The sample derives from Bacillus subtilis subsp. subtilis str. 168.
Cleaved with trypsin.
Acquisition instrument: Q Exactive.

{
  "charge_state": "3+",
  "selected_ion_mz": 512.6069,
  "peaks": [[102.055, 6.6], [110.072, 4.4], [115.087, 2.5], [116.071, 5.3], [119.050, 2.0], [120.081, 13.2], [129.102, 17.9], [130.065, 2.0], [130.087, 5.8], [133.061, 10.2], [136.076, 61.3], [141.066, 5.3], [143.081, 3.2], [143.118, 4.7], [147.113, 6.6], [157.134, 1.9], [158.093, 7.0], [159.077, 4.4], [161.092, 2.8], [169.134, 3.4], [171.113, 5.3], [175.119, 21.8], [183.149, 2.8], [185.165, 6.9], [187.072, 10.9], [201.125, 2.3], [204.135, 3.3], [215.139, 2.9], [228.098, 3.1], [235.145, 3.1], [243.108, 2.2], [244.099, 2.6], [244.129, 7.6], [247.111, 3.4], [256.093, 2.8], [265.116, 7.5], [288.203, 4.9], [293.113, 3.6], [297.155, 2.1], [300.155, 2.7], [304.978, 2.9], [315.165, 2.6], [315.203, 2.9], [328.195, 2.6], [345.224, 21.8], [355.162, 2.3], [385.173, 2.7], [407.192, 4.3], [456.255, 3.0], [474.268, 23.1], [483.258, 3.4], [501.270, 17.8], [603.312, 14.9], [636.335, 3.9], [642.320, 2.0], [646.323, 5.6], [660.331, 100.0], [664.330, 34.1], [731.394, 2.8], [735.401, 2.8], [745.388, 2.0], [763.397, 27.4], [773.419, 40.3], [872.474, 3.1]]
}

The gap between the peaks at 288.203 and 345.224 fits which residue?
The gap comes to 57.021. The residue that fits is glycine (G), residue mass 57.021.

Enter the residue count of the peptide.
14 residues long.

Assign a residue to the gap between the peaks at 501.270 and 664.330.
Peak-to-peak difference 163.060; matches tyrosine (Y), residue mass 163.063.

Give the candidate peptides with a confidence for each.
{"KDASVYVIGEEGIR": "confident, 99%"}

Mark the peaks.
[(102.055, "imm. E"), (136.076, "imm. Y"), (141.066, "AS-H2O internal"), (143.118, "IG-CO internal"), (158.093, "y1-NH3"), (159.077, "AS internal"), (171.113, "IG internal"), (175.119, "y1"), (187.072, "DA internal"), (244.129, "b2"), (288.203, "y2"), (297.155, "b3-H2O"), (300.155, "IGE internal"), (315.165, "b3"), (328.195, "y3-NH3"), (345.224, "y3"), (385.173, "b4-NH3"), (456.255, "y4-H2O"), (474.268, "y4"), (483.258, "b5-H2O"), (501.270, "b5"), (603.312, "y5"), (636.335, "a6"), (642.320, "y6-H2O"), (646.323, "b6-H2O"), (660.331, "y6"), (664.330, "b6"), (735.401, "a7"), (745.388, "b7-H2O"), (763.397, "b7"), (773.419, "y7"), (872.474, "y8")]

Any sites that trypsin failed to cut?
The peptide has 1, after K1.